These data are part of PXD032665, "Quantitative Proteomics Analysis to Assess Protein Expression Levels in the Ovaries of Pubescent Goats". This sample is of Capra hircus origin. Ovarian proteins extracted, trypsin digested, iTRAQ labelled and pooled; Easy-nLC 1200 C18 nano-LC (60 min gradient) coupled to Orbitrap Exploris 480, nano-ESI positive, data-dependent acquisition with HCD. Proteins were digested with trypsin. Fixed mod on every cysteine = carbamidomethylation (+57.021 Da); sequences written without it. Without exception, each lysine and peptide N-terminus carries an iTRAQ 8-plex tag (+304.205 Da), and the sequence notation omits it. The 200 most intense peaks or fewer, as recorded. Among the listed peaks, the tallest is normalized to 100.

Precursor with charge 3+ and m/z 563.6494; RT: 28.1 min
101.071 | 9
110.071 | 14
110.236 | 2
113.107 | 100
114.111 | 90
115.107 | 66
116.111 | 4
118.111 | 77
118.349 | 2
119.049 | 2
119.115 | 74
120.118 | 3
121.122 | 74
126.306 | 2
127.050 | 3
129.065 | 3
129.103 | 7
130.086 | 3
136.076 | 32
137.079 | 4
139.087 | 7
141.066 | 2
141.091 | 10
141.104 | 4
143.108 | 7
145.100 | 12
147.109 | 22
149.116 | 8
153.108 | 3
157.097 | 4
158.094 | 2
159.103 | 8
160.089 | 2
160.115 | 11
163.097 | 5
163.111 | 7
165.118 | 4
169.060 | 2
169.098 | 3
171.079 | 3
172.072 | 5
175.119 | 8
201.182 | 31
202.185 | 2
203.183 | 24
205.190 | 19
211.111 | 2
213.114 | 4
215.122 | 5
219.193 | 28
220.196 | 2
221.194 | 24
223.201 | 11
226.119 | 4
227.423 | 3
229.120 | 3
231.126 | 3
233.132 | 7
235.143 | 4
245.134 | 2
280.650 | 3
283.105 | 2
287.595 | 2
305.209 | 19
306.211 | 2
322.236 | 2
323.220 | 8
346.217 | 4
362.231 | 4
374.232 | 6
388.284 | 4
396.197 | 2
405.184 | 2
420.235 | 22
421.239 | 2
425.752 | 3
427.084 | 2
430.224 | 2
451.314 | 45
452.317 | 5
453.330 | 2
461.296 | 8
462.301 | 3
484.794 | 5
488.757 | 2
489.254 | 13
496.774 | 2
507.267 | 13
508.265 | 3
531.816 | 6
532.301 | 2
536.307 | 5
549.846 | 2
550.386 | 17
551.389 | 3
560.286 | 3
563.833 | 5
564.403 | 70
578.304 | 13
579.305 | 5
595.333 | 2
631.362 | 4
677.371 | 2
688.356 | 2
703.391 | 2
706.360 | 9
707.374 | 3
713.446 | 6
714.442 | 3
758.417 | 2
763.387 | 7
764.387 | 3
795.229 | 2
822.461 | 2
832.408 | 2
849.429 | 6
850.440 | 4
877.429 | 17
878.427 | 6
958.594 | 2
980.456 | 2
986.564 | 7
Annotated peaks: y1 at 451.314; y2 at 550.386; y3 at 713.446; b1 at 420.235; b2 at 507.267; b3 at 578.304; b4 at 706.360; b5 at 763.387; b6 at 877.429; b2-H2O at 489.254; b3-H2O at 560.286; b4-H2O at 688.356; a6 at 849.429; imm. Q at 101.071; imm. Y at 136.076; tag ion at 305.209; tag reporter at 113.107; tag reporter at 114.111; tag reporter at 115.107; tag reporter at 116.111; tag reporter at 118.111; tag reporter at 119.115; tag reporter at 120.118; tag reporter at 121.122; imm. Y iso1 at 137.079; tag ion iso1 at 306.211; b1 iso1 at 421.239; y1 iso1 at 452.317; y2 iso1 at 551.389; b3 iso1 at 579.305; b5 iso1 at 764.387; a6 iso1 at 850.440; b6 iso1 at 878.427
Candidate: N[Deamidated]SAQGNVYVK
Confidence in the match: 99%
Next best: none in contention
Elemental formula: C60[13C]14H121N19[15N]2O23 | Precursor mass error: -5.4 ppm | Explained intensity: 58% | Bond coverage: 9 of 9 | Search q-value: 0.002 | Measured neutral mass: 1687.926 Da | Order not fixed by the main ion series: none